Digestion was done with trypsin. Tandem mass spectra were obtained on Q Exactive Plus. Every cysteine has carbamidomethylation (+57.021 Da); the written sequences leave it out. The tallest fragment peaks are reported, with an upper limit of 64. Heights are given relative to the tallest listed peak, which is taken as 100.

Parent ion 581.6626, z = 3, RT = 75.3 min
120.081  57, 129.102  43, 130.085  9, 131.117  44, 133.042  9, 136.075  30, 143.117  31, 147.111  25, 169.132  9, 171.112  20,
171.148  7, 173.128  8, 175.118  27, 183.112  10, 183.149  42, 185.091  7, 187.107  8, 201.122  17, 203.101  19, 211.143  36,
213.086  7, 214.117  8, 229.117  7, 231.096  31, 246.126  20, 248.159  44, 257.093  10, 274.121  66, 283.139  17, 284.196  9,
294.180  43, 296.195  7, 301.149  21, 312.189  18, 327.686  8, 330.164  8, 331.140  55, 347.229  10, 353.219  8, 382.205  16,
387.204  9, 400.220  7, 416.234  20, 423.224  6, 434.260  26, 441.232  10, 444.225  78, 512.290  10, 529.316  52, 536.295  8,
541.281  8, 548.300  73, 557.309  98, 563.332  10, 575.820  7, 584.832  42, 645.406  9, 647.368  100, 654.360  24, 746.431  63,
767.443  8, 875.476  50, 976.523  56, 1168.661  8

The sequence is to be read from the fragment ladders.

The precursor ion at m/z 581.6626 carries charge 3+, so its neutral mass is 1741.966 Da.

From a start of water plus a proton (19.018), the y ions read from the C-terminal end:
y1 147.111: +128.093 = K
y2 248.159: +101.048 = T
y3 347.229: +99.070 = V
y4 434.260: +87.031 = S
y5 548.300: +114.040 = N
y6 647.368: +99.068 = V
y7 746.431: +99.063 = V
y8 875.476: +129.045 = E
y9 976.523: +101.047 = T
From: last y ion; to: whole peptide (MH+); difference: 766.45 = a gap (residues unknown)

b ions in order from the N-terminus, measured from a proton (1.007):
b2 274.121: +273.114 = perhaps C(+57.02) + L/I, or S + W (order unknown)
b3 387.204: +113.083 = L/I
b4 444.225: +57.021 = G
b5 557.309: +113.084 = L/I
b6 654.360: +97.051 = P
b7 767.443: +113.083 = L/I

Putting the steps together: [273.114 Da]LGLPLTEVVNSVTK. This is not a full sequence. Any L could be I.

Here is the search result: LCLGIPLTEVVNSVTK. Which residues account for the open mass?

The gap of 273.114 is LC[Carbamidomethyl], calculated 273.115.
The peptide's calculated mass is 1741.965 Da.

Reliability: 99%
Peak assignments: 129.102: y1-H2O; 130.085: y1-NH3; 133.042: imm(C(cam)); 143.117: internal-LG-CO; 147.111: y1; 171.112: internal-LG; 173.128: internal-VT-CO; 183.112: internal-VT-H2O; 183.149: internal-IP-CO; 187.107: internal-SV; 201.122: internal-VT; 203.101: internal-TE-CO; 211.143: internal-IP; 213.086: internal-TE-H2O; 214.117: internal-VN; 229.117: internal-EV; 231.096: internal-TE; 246.126: a2; 248.159: y2; 274.121: b2; 283.139: internal-VNS-H2O; 284.196: internal-LGI; 294.180: internal-PLT-H2O; 301.149: internal-VNS; 312.189: internal-PLT; 330.164: internal-TEV; 331.140: internal-CLG; 347.229: y3; 387.204: b3; 400.220: internal-VVNS; 434.260: y4; 441.232: internal-PLTE; 444.225: b4; 529.316: a5; 548.300: y5; 557.309: b5; 584.832: y11-H2O++; 647.368: y6; 654.360: b6; 746.431: y7; 767.443: b7; 875.476: y8; 976.523: y9; 1168.661: y11-H2O